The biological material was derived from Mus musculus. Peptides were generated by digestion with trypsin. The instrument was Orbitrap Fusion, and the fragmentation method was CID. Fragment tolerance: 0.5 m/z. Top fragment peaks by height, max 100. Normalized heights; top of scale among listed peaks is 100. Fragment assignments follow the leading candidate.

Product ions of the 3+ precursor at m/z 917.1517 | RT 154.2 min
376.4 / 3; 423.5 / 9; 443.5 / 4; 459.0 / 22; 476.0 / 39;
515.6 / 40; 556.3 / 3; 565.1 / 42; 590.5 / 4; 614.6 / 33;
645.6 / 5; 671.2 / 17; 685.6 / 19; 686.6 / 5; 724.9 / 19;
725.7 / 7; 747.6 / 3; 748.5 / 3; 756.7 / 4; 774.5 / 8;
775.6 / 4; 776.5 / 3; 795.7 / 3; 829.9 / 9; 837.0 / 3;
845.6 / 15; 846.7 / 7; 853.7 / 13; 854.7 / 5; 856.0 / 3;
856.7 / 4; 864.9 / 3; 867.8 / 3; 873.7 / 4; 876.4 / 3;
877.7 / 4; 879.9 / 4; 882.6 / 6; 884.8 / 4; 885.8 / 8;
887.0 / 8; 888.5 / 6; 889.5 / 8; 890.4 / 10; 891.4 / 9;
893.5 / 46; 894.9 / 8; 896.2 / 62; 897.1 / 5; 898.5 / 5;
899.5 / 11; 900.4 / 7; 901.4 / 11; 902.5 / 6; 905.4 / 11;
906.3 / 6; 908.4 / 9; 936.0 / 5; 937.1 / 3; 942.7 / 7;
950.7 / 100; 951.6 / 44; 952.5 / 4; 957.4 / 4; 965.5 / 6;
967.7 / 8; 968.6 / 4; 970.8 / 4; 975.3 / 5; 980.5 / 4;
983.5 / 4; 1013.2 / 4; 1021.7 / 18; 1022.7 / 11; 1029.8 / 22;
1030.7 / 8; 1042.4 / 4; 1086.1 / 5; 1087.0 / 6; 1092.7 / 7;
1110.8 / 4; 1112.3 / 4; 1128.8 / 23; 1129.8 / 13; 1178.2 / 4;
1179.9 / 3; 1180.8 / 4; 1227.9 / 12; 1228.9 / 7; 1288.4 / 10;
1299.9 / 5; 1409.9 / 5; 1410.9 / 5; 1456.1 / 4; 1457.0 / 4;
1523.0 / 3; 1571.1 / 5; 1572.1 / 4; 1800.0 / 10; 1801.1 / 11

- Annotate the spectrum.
  685.6	y5
853.7	y7
950.7	y8
476.0	y8^2+
1021.7	y9
1092.7	y10
1179.9	y11
590.5	y11^2+
1409.9	y13
1523.0	y14
645.6	b5
774.5	b6
845.6	b7
459.0	b8^2+
1029.8	b9
515.6	b9^2+
1128.8	b10
565.1	b10^2+
1227.9	b11
614.6	b11^2+
671.2	b12^2+
1456.1	b13
1571.1	b14
829.9	b15^2+
1800.0	b17
1288.4	b24^2+
1110.8	b10-18
423.5	y3-18 or b7^2+
686.6	y5 isotope
775.6	b6 isotope
846.7	b7 isotope
854.7	y7 isotope
951.6	y8 isotope
1022.7	y9 isotope
1030.7	b9 isotope
1129.8	b10 isotope
1228.9	b11 isotope
1410.9	y13 isotope
1457.0	b13 isotope
1572.1	b14 isotope
1801.1	b17 isotope

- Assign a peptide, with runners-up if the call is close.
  {"(+229.16)-VSSAAEAAIVVLDDSAAPPAPFEHR": "almost certain, 99%"}

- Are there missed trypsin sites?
  None were missed.

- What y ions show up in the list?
  y5, y7, y8, y9, y10, y11, y13 and y14.

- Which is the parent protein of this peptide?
  LOC633594 protein (Mylk3, B2RQL6), residues 452 to 476.

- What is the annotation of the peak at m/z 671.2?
  The peak at m/z 671.2 belongs to b12^2+, i.e. the first 12 residues (VSSAAEAAIVVL), charge 2+.